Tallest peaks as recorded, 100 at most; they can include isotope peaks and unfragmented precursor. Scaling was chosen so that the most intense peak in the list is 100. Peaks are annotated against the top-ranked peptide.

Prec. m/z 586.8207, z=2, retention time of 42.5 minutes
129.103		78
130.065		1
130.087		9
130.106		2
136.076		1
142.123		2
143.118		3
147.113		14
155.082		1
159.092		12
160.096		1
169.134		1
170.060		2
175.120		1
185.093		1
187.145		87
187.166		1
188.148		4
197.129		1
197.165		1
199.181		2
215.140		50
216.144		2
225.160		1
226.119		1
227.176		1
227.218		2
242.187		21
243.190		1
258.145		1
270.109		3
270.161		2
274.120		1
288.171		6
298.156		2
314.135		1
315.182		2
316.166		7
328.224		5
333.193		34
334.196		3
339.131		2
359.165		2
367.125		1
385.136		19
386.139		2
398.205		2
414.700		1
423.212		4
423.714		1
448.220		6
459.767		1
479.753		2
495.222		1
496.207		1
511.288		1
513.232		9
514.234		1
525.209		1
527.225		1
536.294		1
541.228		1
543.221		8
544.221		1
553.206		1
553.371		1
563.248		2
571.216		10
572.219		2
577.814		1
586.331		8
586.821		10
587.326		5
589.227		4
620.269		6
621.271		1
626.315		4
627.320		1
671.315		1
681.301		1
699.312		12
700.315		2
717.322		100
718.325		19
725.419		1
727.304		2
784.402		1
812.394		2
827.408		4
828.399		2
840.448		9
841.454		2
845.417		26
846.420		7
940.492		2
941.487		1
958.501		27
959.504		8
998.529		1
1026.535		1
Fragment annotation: 129.103 -> y1-H2O, 130.087 -> y1-NH3, 130.106 -> y1-H2O 13C, 147.113 -> y1, 155.082 -> internal PG, 159.092 -> imm. W, 160.096 -> imm. W 13C, 187.145 -> a2, 188.148 -> a2 13C, 197.129 -> b2-H2O, 199.181 -> internal II-CO, 215.140 -> b2, 216.144 -> b2 13C, 227.176 -> internal II, 242.187 -> internal IK, 243.190 -> internal IK 13C, 270.109 -> internal PGD, 315.182 -> y2-H2O, 316.166 -> y2-NH3, 328.224 -> b3, 333.193 -> y2, 334.196 -> y2 13C, 359.165 -> y6²⁺, 385.136 -> internal PGDD, 386.139 -> internal PGDD 13C, 398.205 -> internal KPGD, 414.700 -> y7-NH3²⁺, 423.212 -> y7²⁺, 423.714 -> y7²⁺ 13C, 448.220 -> y3, 479.753 -> y8²⁺, 536.294 -> y9²⁺, 553.371 -> b5, 563.248 -> y4, 571.216 -> internal PGDDW, 572.219 -> internal PGDDW 13C, 577.814 -> prec-H2O²⁺, 586.821 -> prec²⁺, 587.326 -> prec²⁺ 13C, 620.269 -> y5, 621.271 -> y5 13C, 699.312 -> y6-H2O, 700.315 -> y6-H2O 13C, 717.322 -> y6, 718.325 -> y6 13C, 725.419 -> b7, 827.408 -> y7-H2O, 840.448 -> b8, 841.454 -> b8 13C, 845.417 -> y7, 846.420 -> y7 13C, 940.492 -> y8-H2O, 941.487 -> y8-H2O 13C, 958.501 -> y8, 959.504 -> y8 13C, 998.529 -> a9, 1026.535 -> b9
Assignment: TIIKPGDDWK - very strong, 99%
Calculated monoisotopic mass: 1171.6237 Da
Protein's organism: Danio rerio
Precursor neutral mass: 1171.627 Da
Cleavage: one end was not made by the enzyme
Residues the ladder does not order: none

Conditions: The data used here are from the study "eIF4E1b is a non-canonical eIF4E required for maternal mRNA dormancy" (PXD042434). The sample was prepared from Danio rerio. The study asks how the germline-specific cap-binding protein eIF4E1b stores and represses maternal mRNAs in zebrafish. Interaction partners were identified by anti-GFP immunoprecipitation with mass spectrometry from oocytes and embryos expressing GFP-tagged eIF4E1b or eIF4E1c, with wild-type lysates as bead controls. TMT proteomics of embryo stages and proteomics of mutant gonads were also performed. Anti-GFP agarose immunoprecipitation from oocyte or embryo lysates, on-bead tryptic digestion; nanoLC (PepMap C18, 120 min gradient) on Orbitrap Exploris 480 or Orbitrap Eclipse with FAIMS, data-dependent acquisition. The peptides come from proteins digested with trypsin. The spectra were recorded with HCD fragmentation.